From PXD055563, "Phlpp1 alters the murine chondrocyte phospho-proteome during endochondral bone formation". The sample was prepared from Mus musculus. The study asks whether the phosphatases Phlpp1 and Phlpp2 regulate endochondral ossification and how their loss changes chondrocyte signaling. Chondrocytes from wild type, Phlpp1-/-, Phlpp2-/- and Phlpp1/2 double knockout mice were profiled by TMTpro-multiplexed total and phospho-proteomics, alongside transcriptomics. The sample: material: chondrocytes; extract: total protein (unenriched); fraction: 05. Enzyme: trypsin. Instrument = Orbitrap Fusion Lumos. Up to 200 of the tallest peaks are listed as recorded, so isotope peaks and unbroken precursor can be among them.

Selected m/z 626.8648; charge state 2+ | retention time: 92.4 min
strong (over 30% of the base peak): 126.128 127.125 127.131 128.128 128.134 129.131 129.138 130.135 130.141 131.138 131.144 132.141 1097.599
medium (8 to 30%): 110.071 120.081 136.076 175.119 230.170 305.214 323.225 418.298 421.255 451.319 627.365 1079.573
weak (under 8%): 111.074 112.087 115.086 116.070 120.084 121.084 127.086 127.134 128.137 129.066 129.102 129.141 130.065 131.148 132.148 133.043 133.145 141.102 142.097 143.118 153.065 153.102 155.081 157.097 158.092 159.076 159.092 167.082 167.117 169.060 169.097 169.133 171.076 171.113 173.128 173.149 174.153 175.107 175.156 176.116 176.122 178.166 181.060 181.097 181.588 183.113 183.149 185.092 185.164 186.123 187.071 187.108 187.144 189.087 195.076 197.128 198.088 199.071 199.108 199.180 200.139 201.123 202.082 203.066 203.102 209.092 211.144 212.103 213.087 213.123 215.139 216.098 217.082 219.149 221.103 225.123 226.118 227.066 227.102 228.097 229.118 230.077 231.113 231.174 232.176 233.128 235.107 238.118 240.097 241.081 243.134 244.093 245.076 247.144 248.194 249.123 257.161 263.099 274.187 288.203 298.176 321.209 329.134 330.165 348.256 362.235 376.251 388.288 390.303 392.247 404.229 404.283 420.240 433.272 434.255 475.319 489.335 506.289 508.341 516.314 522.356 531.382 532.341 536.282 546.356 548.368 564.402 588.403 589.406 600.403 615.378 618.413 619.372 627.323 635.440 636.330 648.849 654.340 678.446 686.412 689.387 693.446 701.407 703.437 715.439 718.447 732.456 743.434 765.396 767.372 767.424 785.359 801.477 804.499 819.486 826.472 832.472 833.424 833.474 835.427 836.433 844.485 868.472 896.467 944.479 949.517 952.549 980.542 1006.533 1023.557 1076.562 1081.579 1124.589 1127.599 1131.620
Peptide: (tmtpro)-LAVEDFVR
Est. probability: 99%
Formula: C51[13C]7H94N12[15N]2O16
Calculated monoisotopic mass: 1251.7148 Da
Error: +0.2 ppm
Share of listed intensity explained: 58%
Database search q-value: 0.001
Protein: Nucleolar MIF4G domain-containing protein 1 (Nom1, Q3UFM5)
Protein's organism: Mus musculus
Precursor neutral mass: 1251.715 Da
Ion assignments: 112.087 imm R-NH3 | 120.081 imm F | 121.084 imm F 13C | 126.128 reporter | 127.125 reporter | 127.131 reporter | 127.134 reporter | 128.128 reporter | 128.134 reporter | 128.137 reporter | 129.131 reporter | 129.138 reporter | 129.141 reporter | 130.135 reporter | 130.141 reporter | 131.138 reporter | 131.144 reporter | 131.148 reporter | 132.141 reporter | 132.148 reporter | 133.145 reporter | 158.092 y(1)-NH3 | 175.119 y(1) | 176.122 y(1) 13C | 257.161 y(2)-NH3 | 274.187 y(2) | 305.214 tag ion | 390.303 a(1) | 404.229 y(3)-NH3 | 418.298 b(1) | 421.255 y(3) | 489.335 b(2) | 536.282 y(4) | 588.403 b(3) | 832.472 b(5) | 835.427 y(7)